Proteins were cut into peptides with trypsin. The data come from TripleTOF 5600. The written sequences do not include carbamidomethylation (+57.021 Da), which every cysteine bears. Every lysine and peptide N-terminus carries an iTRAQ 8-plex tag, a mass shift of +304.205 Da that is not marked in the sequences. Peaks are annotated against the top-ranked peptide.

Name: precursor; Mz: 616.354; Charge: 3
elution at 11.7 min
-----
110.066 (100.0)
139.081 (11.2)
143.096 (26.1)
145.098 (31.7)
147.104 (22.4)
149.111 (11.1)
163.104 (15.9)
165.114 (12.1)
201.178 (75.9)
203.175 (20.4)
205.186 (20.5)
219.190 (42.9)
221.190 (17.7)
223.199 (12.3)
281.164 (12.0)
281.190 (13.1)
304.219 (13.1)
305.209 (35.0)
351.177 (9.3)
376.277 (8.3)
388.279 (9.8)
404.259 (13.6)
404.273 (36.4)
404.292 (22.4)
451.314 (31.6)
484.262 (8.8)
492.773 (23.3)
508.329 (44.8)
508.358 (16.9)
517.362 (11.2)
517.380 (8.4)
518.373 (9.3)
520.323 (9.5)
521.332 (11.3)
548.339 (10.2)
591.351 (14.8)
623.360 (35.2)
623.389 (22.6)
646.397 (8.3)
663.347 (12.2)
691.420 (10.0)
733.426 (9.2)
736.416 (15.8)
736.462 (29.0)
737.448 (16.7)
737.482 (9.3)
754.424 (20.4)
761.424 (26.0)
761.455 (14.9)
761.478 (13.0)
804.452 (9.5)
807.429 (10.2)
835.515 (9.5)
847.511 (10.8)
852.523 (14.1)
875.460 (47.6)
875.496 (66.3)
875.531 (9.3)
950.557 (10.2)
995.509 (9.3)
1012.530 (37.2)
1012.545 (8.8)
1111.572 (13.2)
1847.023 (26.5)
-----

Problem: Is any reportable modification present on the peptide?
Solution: Yes, record deamidation on N9.

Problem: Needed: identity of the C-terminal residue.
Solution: Lysine (K).

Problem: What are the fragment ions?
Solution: 451.31 [y1], 508.33 [y2], 623.36 [y3], 736.46 [y4], 835.52 [y5], 404.27 [b1], 517.36 [b2], 646.40 [b3], 761.42 [b4], 875.46 [b5], 1012.53 [b6], 1111.57 [b7], 995.51 [b6-NH3], 376.28 [a1], 1847.02 [p], 305.21 [tag ion]

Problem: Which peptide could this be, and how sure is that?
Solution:
  VIEDNHVIN[Deamidated]GK, 0.99

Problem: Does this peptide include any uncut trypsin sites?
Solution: It has none.

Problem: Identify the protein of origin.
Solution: RRM domain-containing protein (Ahy_B05g074493, A0A444YZ31), residues 2339 to 2349 (other genes whose proteins hold it: 1).

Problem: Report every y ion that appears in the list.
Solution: y1, y2, y3, y4 and y5.

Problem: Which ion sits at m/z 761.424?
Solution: At m/z 761.424: b4, corresponding to the first 4 residues (VIED), charge 1+.